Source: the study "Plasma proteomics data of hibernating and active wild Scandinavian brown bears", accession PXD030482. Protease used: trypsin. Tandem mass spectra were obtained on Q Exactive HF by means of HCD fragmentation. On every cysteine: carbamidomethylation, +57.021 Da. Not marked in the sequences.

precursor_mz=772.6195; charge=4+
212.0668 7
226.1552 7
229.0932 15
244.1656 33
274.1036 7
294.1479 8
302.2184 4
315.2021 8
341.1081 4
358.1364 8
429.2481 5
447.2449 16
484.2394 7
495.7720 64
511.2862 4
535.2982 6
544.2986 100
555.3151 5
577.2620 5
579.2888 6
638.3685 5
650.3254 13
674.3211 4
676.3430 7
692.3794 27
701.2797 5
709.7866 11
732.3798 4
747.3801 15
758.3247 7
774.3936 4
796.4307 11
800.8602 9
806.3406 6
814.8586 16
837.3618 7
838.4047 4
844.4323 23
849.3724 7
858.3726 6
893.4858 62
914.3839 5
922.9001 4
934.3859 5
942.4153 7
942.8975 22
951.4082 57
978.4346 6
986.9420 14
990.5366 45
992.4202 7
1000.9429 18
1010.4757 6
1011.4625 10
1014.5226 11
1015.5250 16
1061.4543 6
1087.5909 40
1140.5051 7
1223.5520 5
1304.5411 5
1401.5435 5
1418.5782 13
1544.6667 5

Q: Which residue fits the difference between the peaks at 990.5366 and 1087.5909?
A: A gap of 97.0543 fits proline (P), residue mass 97.0528.

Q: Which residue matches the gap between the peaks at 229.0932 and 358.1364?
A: The difference is 129.0432, which corresponds to glutamate (E), residue mass 129.0426.

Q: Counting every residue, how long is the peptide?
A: Number of residues: 29.

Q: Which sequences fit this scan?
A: NNEGTYYTSHHNPLSEGVPPPSASHVAPK
Confidence: confident, 99%

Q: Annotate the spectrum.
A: {"y2": 244.1656, "y3": 315.2021, "y6": 638.3685, "y8": 796.4307, "y9": 893.4858, "y9^2+": 447.2449, "y10": 990.5366, "y10^2+": 495.7720, "y11": 1087.5909, "y11^2+": 544.2986, "b2": 229.0932, "b3": 358.1364, "b11": 1304.5411, "b12": 1418.5782, "b12^2+": 709.7866, "b13^2+": 758.3247, "b14^2+": 814.8586, "b15^2+": 858.3726, "b16^2+": 922.9001, "b17^2+": 951.4082, "b18^2+": 1000.9429, "y2-18": 226.1552, "y7-17": 692.3794, "y11-18^2+": 535.2982, "b2-17": 212.0668, "b3-17": 341.1081, "b12-17": 1401.5435, "b12-17^2+": 701.2797, "b14-17^2+": 806.3406, "b15-18^2+": 849.3724, "b16-17^2+": 914.3839, "b17-17^2+": 942.8975, "b18-17^2+": 992.4202, "int SEG": 274.1036, "int PLSEG": 484.2394, "int PSASHV": 579.2888}

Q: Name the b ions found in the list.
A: b2, b3, b11, b12, b13, b14, b15, b16, b17 and b18.